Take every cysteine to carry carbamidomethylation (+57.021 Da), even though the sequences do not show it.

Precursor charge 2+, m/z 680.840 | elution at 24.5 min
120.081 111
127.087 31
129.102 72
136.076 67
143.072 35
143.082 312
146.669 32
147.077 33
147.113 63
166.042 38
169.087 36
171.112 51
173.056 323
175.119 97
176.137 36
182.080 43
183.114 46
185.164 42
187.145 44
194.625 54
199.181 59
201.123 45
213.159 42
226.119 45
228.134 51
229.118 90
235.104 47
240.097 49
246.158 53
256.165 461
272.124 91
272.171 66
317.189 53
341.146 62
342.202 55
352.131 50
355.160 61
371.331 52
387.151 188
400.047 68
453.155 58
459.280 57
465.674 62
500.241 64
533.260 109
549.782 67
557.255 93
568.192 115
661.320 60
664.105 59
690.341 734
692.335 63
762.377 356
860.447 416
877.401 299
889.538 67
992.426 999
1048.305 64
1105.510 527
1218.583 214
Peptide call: (+43.01)-VLLDDTQSEAAR [0.99]
Mods: carbamylation on the N-terminus
Formula: C55H93N17O23
From protein: Golgin subfamily B member 1 (GOLGB1, Q14789)
Residues whose order the peaks leave open: S8-E9
Interpreted peaks:
y9: 992.426
y10: 1105.510
b2: 256.165
y7: 762.377
b1: 143.082
y8: 877.401
y11: 1218.583
y5: 533.260
y1: 175.119
int. EAA: 272.124
int. LD: 229.118
y6: 661.320
int. LLD: 342.202
y3: 317.189
y2: 246.158
int. LD-28: 201.123

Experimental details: Derived from Homo sapiens. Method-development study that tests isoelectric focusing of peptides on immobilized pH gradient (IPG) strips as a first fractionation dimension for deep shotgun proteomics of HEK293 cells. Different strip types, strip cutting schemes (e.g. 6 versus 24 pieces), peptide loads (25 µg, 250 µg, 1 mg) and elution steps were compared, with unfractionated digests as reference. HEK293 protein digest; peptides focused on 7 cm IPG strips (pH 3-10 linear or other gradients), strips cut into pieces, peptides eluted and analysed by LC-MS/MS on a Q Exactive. Recorded for this sample: run type: fraction series; strain: HEK293; material: cells; fraction: 02. Proteolysis was carried out with trypsin. MS/MS fragmentation: HCD.